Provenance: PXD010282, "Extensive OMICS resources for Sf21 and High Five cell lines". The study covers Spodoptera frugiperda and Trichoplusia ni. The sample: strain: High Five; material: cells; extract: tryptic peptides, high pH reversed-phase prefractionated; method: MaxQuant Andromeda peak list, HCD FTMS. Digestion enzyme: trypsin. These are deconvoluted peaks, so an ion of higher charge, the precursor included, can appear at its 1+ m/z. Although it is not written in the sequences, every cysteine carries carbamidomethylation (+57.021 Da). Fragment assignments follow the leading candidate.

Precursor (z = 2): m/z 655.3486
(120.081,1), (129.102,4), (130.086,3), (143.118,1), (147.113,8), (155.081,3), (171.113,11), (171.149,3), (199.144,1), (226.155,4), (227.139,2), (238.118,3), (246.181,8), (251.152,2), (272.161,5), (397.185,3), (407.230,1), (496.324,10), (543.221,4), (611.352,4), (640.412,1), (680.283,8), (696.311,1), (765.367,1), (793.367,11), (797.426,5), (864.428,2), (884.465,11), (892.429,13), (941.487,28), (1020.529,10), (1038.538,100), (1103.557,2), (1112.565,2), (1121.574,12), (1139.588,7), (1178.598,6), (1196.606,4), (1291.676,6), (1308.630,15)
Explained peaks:
147.113,y1+ +K
246.181,y2+ +V
496.324,y4+ +HI
611.352,y5+ +D
797.426,y6+ +W
884.465,y7+ +S
941.487,y8+ +G
1038.538,y9+ +P
1139.588,y10+ +T
1196.606,y11+ +G
171.113,b2+ +LG
272.161,b3+ +T
129.102,y1-H2O+
130.086,y1-NH3+
1020.529,y9-H2O+
1121.574,y10-H2O+
1178.598,y11-H2O+
143.118,a2+
155.081,PG internal
251.152,HI internal
543.221,PGSWD internal
680.283,PGSWDH internal
Candidates, best first:
1. LGTPGSWDHIVK 99%
Mods: none; Explained intensity: 77%; Cleavages seen: 10 of 11; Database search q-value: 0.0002; Species: Trichoplusia ni; Measured neutral mass: 1308.683 Da; Stretches of unproven order: H9-I10